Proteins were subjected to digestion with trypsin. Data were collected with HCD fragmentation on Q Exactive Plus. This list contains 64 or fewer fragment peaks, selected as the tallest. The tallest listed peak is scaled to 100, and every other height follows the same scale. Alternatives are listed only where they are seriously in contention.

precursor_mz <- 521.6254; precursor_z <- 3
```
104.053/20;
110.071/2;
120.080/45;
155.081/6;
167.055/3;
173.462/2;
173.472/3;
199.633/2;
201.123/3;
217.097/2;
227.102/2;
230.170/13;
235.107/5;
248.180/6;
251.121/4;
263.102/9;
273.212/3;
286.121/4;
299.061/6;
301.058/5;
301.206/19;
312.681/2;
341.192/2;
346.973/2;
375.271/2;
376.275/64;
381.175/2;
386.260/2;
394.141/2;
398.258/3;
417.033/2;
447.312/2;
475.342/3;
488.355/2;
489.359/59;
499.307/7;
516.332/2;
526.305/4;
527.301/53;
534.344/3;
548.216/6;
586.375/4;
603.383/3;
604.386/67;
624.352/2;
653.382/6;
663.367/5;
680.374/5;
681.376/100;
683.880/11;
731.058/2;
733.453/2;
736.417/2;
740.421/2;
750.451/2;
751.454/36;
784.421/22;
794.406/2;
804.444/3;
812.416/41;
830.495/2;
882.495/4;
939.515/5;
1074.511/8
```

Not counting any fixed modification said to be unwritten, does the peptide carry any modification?
Yes. Modification list: a TMT 6/10/11-plex tag on the N-terminus, deamidation on Q3 and a TMT 6/10/11-plex tag on K10.

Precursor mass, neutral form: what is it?
Multiplying (m/z − 1.00728) by 3 gives a neutral mass of 1561.854 Da.

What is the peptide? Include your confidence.
[TMT6plex]-APQ[Deamidated]PGMFDLK[TMT6plex] (very high)

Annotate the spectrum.
b5 (681.376) | y3 (604.386) | y1 (376.275) | y2 (489.359) | b3 (527.301) | imm(F) (120.080) | b6 (812.416) | y4 (751.454) | a6 (784.421) | imm(M) (104.053) | b1 (301.206) | cleaved tag (230.170) | internal-FD (263.102) | b8 (1074.511) | a3 (499.307) | a5 (653.382) | internal-PGMFD (548.216) | internal-PG (155.081) | b5-H2O (663.367) | internal-FD-CO (235.107) | y6 (939.515) | y5 (882.495) | y3-H2O (586.375) | internal-PGM (286.121) | a1 (273.212) | b2 (398.258) | b6-H2O (794.406) | internal-MFD (394.141) | b4 (624.352) | internal-PQ[Deamidated]PG (381.175) | internal-PQ[Deamidated] (227.102)